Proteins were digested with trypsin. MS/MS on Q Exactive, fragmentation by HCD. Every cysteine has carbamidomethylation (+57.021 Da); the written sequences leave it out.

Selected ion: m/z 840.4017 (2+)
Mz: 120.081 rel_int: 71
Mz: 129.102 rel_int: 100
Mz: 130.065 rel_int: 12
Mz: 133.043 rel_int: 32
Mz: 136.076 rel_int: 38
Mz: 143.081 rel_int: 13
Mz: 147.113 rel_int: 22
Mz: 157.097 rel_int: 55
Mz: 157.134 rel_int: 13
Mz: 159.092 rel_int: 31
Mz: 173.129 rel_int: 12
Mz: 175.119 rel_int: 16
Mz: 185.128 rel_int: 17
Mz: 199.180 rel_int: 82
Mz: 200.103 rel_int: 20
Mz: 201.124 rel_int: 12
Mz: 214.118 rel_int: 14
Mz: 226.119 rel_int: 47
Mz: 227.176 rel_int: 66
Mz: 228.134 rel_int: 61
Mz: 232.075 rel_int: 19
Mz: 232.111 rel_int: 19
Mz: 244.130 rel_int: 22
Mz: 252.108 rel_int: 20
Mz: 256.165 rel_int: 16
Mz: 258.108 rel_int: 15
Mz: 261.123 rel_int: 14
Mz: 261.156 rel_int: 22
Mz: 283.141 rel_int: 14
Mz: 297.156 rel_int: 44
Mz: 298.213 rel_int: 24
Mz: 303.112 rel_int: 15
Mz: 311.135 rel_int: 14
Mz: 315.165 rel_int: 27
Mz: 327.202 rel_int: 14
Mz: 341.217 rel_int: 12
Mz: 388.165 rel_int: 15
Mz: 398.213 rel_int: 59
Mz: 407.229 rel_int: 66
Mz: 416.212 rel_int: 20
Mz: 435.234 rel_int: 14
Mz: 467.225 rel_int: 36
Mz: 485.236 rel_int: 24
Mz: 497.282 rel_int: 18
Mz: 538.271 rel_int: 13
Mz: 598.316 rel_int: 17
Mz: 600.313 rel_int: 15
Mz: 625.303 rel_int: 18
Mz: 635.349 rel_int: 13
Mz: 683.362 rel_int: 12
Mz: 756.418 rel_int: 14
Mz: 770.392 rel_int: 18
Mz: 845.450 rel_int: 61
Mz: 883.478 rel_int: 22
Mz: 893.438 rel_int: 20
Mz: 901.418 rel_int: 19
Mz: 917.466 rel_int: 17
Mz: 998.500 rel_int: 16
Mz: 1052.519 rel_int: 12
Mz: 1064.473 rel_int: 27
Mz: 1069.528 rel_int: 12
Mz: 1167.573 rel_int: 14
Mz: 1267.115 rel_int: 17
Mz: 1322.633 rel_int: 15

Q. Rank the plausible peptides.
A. (+43.01)-ISATSIYFESMPYK, 0.90

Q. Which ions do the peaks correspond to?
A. 120.081 is Imm-F, 129.102 is a(1), 136.076 is Imm-Y, 147.113 is y(1), 157.097 is b(1), 226.119 is b(2)-H2O, 244.130 is b(2), 297.156 is b(3)-H2O, 315.165 is b(3), 407.229 is y(3), 416.212 is b(4), 485.236 is b(5)-H2O, 538.271 is y(4), 598.316 is b(6)-H2O, 625.303 is y(5), 901.418 is y(7), 1064.473 is y(8)

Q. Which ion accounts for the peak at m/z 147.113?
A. The ion y(1) accounts for m/z 147.113: the last residue (K), charge 1+.

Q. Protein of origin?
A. Serine hydroxymethyltransferase (NEMVEDRAFT_v1g129467, A7SS63), residues 150 to 163.

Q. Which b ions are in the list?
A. b1, b2, b3 and b4.